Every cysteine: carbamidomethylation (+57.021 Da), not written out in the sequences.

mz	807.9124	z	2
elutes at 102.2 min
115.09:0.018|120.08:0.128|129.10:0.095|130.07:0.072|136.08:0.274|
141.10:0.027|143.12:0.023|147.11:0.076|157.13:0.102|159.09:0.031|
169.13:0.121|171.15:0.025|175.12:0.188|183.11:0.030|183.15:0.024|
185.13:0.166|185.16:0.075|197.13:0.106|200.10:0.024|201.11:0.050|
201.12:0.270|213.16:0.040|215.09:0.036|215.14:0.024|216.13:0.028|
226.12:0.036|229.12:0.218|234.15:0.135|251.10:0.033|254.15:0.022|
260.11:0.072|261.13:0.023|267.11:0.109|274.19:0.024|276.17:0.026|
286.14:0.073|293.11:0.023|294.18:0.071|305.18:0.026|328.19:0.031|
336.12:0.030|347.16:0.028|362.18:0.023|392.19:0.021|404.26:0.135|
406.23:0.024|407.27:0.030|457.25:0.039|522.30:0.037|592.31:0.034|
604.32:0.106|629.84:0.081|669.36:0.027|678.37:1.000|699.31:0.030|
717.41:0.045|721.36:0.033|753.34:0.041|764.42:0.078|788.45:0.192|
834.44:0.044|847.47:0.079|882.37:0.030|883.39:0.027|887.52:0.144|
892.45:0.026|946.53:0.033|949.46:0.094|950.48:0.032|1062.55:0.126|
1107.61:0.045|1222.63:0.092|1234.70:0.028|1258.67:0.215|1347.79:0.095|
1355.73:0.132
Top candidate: GAMPPVLDLEWTASK
ID confidence: 0.99
Explained intensity: 39% | Backbone bonds with an ion: 11 of 14 | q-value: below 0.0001 | Taxon: Paracoccus denitrificans | Residues the ladder does not order: G1-M3, P5-V6
Fragment ions:
mz,ion
129.10,y1-H2O
147.11,y1
159.09,imm(W)
216.13,y2-H2O
234.15,y2
260.11,b3
294.18,internal-PPV
305.18,y3
328.19,internal-VLD
406.23,y4
407.27,internal-PPVL
522.30,internal-PPVLD
592.31,y5
629.84,y11 2+
669.36,y12-H2O 2+
678.37,y12 2+
721.36,y6
834.44,y7
949.46,y8
1062.55,y9
1258.67,y11
1355.73,y12

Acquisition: The sample analysed here came from Paracoccus denitrificans PD1222. The study asks how marine Proteobacteria assimilate glyoxylate derived from glycolate, and proposes the β-hydroxyaspartate cycle. The proteome of Paracoccus denitrificans grown on glycolate was compared with growth on succinate, with four replicate cultures per carbon source. Conditions of this sample: strain: PD1222; material: cells; time: mid-exponential phase; extract: SDS lysate, tryptic peptides (SP3). Peptides were produced with trypsin as the protease. Spectra were acquired on Q Exactive.